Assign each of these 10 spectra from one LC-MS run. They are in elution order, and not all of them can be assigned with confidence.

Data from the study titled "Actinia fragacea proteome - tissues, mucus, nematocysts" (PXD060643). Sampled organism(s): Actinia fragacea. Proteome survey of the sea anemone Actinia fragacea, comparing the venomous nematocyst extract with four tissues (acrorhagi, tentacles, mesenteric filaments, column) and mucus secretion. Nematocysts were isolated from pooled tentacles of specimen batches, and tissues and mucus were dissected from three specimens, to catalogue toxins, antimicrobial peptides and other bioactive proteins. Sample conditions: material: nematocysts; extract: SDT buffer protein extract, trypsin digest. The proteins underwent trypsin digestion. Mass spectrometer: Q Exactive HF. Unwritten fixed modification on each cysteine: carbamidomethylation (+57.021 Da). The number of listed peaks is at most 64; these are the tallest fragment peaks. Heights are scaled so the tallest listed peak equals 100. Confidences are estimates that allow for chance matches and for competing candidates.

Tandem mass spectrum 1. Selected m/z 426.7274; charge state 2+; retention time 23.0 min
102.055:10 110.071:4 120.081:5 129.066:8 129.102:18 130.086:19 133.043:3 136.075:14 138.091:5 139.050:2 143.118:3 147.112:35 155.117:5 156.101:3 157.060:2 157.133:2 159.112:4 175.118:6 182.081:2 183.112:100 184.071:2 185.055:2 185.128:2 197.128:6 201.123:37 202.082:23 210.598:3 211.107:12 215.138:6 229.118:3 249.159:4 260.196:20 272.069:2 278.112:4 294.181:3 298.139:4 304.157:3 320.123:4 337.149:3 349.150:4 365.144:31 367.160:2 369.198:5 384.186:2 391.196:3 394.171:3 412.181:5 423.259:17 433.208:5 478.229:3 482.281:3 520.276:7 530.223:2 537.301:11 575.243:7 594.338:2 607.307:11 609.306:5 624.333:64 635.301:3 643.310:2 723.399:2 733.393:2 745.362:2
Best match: EVSNYLK
Match probability: 98%
Modified residues: none | Calculated monoisotopic mass: 851.4389 Da | Precursor mass error: +1.6 ppm | Intensity explained: 61% | Cleavages seen: 6 of 6 | Measured neutral mass: 851.440 Da
Ion assignments:
102.055	a1
129.102	y1-18
130.086	y1-17
136.075	immonium Y
147.112	y1
184.071	internal SN-18
201.123	a2
202.082	internal SN
211.107	b2-18
229.118	b2
260.196	y2
278.112	internal NY
298.139	b3-18
304.157	y5-17^2
365.144	internal SNY
391.196	internal NYL
412.181	b4-18
423.259	y3
478.229	internal SNYL
520.276	y4-17
537.301	y4
575.243	b5-18
607.307	y5-17
624.333	y5
723.399	y6

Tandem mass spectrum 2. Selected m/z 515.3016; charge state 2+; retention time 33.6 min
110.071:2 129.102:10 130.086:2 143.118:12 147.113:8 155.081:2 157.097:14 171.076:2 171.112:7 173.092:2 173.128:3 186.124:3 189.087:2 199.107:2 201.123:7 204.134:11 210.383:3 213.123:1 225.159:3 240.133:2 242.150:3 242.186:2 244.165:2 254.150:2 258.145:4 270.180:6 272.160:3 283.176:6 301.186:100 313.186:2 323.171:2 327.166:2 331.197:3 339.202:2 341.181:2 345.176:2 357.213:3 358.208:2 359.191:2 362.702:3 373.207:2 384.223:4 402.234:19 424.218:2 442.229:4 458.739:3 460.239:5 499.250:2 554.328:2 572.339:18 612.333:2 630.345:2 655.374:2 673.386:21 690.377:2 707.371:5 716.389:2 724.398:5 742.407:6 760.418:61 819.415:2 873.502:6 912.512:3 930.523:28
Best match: GVLSKSVDPK
Match probability: 70%
Runners-up: GVLKSSVDPK (prob. 5%)
The peaks leave doubt about the order of one residue pair.
Measured neutral mass: 1028.589 Da
Ion assignments for the first candidate:
129.102	a2
130.086	y1-17
147.113	y1
157.097	b2
242.186	a3
244.165	y2
270.180	b3
339.202	b4-18
341.181	y3-18
357.213	b4
359.191	y3
402.234	internal SKSV
554.328	b6-18
572.339	b6
655.374	y6-18
673.386	y6
742.407	y7-18
760.418	y7
873.502	y8

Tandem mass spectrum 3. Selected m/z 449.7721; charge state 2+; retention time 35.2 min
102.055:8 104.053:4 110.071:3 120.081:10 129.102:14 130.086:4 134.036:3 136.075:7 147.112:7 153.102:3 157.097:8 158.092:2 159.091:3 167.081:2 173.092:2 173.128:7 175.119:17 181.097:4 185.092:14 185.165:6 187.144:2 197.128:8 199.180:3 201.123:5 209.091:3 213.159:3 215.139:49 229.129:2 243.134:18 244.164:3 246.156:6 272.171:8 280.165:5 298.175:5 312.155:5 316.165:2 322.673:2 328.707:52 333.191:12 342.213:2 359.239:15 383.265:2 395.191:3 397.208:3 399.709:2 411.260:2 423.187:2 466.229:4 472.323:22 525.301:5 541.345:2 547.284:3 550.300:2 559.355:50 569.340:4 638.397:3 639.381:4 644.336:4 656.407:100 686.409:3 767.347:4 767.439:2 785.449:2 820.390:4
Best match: LEGKPLNK
Match probability: 75%
Measured neutral mass: 897.530 Da
Ion assignments:
102.055	immonium E
129.102	y1-18
130.086	y1-17
147.112	y1
215.139	a2
243.134	b2
328.707	y6^2
525.301	b5
639.381	y6-17
656.407	y6
767.439	y7-18
785.449	y7

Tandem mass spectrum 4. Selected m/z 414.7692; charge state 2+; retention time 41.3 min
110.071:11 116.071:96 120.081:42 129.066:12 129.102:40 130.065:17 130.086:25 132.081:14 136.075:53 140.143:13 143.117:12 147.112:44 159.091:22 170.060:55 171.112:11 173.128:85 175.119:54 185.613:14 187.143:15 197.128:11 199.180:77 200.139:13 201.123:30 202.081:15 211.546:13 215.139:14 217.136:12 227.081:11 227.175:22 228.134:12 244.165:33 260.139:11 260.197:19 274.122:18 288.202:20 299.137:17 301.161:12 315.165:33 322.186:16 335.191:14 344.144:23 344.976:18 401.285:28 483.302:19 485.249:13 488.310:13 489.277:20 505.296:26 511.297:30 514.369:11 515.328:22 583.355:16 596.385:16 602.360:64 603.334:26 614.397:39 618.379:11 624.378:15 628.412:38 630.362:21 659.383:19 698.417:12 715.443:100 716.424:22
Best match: LTVNIIR
Match probability: 95%
Modified residues: none | Calculated monoisotopic mass: 827.5229 Da | Precursor mass error: +1.2 ppm | Intensity explained: 19% | Cleavages seen: 6 of 6 | Measured neutral mass: 827.524 Da
Ion assignments:
175.119	y1
187.143	a2
197.128	b2-18
215.139	b2
288.202	y2
401.285	y3
515.328	y4
614.397	y5
698.417	y6-17
715.443	y6

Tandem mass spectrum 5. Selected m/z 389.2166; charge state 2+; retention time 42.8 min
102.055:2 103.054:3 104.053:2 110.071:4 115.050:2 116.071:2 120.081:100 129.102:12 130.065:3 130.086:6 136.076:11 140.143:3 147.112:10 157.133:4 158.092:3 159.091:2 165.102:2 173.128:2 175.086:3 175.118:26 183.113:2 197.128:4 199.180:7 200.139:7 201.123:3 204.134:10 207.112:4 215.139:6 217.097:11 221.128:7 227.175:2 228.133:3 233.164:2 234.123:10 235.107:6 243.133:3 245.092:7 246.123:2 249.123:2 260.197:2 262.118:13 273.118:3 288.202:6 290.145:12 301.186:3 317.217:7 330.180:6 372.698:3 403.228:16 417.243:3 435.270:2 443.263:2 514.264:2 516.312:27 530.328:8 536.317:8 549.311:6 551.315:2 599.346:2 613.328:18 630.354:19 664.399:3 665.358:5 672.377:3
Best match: FNQLAGK
Match probability: 25%
Measured neutral mass: 776.419 Da
Ion assignments:
120.081	immonium F
129.102	y1-18
130.086	y1-17
147.112	y1
204.134	y2
234.123	a2
245.092	b2-17
262.118	b2
516.312	y5
613.328	y6-17
630.354	y6

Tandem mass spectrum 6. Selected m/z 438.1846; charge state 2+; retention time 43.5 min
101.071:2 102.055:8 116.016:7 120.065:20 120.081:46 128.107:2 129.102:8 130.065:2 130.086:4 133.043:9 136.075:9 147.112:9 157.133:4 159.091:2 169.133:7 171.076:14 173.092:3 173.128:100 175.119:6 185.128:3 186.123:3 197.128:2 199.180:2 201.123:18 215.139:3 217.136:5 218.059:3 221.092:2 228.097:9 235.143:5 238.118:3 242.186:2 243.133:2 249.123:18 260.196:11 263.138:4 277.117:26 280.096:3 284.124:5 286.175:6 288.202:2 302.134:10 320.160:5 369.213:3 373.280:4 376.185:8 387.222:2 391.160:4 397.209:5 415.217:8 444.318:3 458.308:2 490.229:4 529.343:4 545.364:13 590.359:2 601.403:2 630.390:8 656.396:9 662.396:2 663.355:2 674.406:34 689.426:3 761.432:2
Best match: unassigned
Measured neutral mass: 874.355 Da

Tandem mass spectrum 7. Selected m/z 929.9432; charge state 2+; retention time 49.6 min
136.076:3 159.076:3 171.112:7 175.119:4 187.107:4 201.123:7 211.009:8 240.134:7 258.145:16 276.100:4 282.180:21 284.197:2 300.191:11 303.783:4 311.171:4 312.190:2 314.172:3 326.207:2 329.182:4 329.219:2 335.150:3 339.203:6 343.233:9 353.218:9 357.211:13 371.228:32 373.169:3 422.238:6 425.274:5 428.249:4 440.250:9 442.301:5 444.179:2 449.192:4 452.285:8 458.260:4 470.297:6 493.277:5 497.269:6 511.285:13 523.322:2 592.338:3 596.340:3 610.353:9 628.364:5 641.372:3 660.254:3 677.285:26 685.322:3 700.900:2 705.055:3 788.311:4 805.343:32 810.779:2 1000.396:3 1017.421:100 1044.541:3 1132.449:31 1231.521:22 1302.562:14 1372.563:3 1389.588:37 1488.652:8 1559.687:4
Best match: not identified
Measured neutral mass: 1857.872 Da

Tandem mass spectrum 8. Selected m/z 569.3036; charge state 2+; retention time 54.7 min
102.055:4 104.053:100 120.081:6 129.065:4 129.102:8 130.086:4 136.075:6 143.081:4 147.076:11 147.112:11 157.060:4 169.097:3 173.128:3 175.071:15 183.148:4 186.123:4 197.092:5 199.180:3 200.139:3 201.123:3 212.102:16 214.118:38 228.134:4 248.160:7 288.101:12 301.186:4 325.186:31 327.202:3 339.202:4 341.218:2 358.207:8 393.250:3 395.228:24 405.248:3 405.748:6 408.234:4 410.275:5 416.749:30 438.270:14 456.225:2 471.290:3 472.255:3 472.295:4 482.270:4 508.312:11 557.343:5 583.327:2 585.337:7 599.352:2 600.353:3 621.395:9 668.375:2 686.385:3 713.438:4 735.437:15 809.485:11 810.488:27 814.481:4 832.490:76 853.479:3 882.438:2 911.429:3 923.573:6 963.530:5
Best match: ASM[+15.9949]PNLIFTK
Match probability: 99%
Modified residues: oxidation on M3 | Calculated monoisotopic mass: 1136.5900 Da | Precursor mass error: +2.3 ppm | Intensity explained: 63% | Cleavages seen: 7 of 9 | Measured neutral mass: 1136.593 Da
Ion assignments:
104.053	immonium M
120.081	immonium F
129.102	y1-18
130.086	y1-17
147.112	y1
200.139	internal NL-28
212.102	internal PN
228.134	internal NL
248.160	y2
288.101	b3-18
325.186	internal PNL
341.218	internal NLI
395.228	y3
408.234	y7-17^2
416.749	y7^2
438.270	internal PNLI
508.312	y4
585.337	internal PNLIF
621.395	y5
686.385	internal PNLIFT
735.437	y6
814.481	y7-18
832.490	y7
Likely co-fragmented peptide: VNLPIQLGPGK (2+, m/z 568.35): b2 214.118, y3 301.186, b3 327.202, y4 358.207, y5 471.290, y6 599.352, y8 809.485

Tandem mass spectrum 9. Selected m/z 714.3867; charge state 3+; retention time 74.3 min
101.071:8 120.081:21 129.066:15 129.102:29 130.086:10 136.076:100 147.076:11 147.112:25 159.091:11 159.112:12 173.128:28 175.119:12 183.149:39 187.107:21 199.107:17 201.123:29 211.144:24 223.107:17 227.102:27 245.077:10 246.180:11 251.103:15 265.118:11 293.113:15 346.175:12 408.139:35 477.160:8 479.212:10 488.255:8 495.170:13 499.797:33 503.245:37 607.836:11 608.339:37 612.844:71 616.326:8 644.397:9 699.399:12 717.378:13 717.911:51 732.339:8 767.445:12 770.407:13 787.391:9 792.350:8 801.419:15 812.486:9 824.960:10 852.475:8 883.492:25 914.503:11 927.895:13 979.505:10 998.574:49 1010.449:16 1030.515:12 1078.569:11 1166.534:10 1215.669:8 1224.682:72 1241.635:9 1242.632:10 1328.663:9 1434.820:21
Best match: KLGATVELADIGQQTLPDGSK
Match probability: 90%
Modified residues: none | Calculated monoisotopic mass: 2140.1376 Da | Precursor mass error: +0.3 ppm | Intensity explained: 13% | Cleavages seen: 7 of 20 | Measured neutral mass: 2140.138 Da
Ion assignments:
101.071	immonium Q
129.102	y1-18
130.086	y1-17
147.112	y1
503.245	y5
616.326	y6
699.399	b7
717.378	y7
812.486	b8
1030.515	y10

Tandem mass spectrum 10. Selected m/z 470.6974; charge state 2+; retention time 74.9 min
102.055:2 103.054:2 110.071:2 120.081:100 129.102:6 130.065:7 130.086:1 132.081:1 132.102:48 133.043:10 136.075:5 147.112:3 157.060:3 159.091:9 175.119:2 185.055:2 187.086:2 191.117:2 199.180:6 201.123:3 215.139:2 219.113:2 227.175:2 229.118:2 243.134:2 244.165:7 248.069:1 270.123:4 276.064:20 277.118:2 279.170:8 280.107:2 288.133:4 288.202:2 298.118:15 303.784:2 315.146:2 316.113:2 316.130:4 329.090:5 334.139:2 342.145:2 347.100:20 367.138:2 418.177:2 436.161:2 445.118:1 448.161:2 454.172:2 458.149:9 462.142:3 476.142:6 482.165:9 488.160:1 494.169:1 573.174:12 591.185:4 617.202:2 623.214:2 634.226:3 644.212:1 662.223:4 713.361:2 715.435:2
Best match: EWCDAFL
Match probability: 30%
Measured neutral mass: 939.380 Da
Ion assignments:
102.055	a1
120.081	immonium F
132.102	y1
133.043	immonium C(cam)
159.091	immonium W
191.117	internal AF-28
219.113	internal AF
248.069	internal CD-28
276.064	internal CD
279.170	y2
288.133	a2
298.118	b2-18
316.130	b2
334.139	internal DAF
347.100	internal CDA
448.161	a3
458.149	b3-18
462.142	internal WCD
494.169	internal CDAF
573.174	b4-18
591.185	b4
634.226	a5
644.212	b5-18
662.223	b5